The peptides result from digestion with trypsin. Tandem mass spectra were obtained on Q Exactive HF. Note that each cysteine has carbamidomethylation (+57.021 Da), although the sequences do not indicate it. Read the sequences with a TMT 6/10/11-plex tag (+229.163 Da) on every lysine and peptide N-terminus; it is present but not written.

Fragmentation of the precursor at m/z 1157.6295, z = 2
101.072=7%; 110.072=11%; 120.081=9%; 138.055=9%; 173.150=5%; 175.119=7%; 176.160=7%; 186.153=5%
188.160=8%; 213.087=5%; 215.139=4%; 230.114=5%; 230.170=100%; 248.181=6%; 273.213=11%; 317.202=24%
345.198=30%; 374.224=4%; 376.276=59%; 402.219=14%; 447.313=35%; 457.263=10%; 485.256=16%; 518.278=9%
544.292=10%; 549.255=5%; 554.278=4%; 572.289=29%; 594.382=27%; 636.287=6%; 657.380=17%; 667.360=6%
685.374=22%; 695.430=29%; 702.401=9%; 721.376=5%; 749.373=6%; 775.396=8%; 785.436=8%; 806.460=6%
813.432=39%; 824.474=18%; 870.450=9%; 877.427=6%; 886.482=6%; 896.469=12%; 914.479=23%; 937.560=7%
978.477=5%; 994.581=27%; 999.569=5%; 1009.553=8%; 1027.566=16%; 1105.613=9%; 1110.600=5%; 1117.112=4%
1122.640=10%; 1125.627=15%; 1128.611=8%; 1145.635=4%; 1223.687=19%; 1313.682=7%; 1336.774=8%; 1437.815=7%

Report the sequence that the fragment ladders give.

Precursor at m/z 1157.6295 and 2+, hence neutral mass 2313.244 Da.

The y-ion series, read from the C-terminus, with a start of 19.018 (water plus a proton):
y1 376.276: +357.258 = K(+229.16)
y2 447.313: +71.037 = A
y3 594.382: +147.069 = F
y4 695.430: +101.048 = T
y5 824.474: +129.044 = E
y6 937.560: +113.086 = L/I
y7 994.581: +57.021 = G
y8 1122.640: +128.059 = Q
y9 1223.687: +101.047 = T
y10 1336.774: +113.087 = L/I
y11 1437.815: +101.041 = T
Subtract the last y ion from the whole peptide (MH+): 876.44 = residues left unassigned

b ions read from the N-terminal end; the starting point is a proton (1.007):
b1 345.198: +344.191 = D with the terminal +229.16
b2 402.219: +57.021 = G
b3 549.255: +147.036 = M(+15.99)
b4 636.287: +87.032 = S
b5 749.373: +113.086 = L/I
b6 877.427: +128.054 = Q
b7 978.477: +101.050 = T

The peptide matched here is DGM[Oxidation]SLQTLTQGLETFAK; its mass is calculated as 2313.229 Da. The masses do not tell L from I, so that choice is not read from the ladders.

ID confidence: confident
Labelled peaks:
376.276 y1
447.313 y2
594.382 y3
695.430 y4
824.474 y5
937.560 y6
994.581 y7
1122.640 y8
1223.687 y9
1336.774 y10
1437.815 y11
345.198 b1
402.219 b2
549.255 b3
636.287 b4
749.373 b5
877.427 b6
978.477 b7
806.460 y5-H2O
1105.613 y8-NH3
485.256 b3-CH4SO
572.289 b4-CH4SO
685.374 b5-CH4SO
813.432 b6-CH4SO
914.479 b7-CH4SO
1027.566 b8-CH4SO
1128.611 b9-CH4SO
317.202 a1
374.224 a2
721.376 a5
1125.627 precursor-CH4SO^2+
215.139 internal-TL
230.114 internal-QT
101.072 Q immonium
120.081 F immonium
230.170 whole tag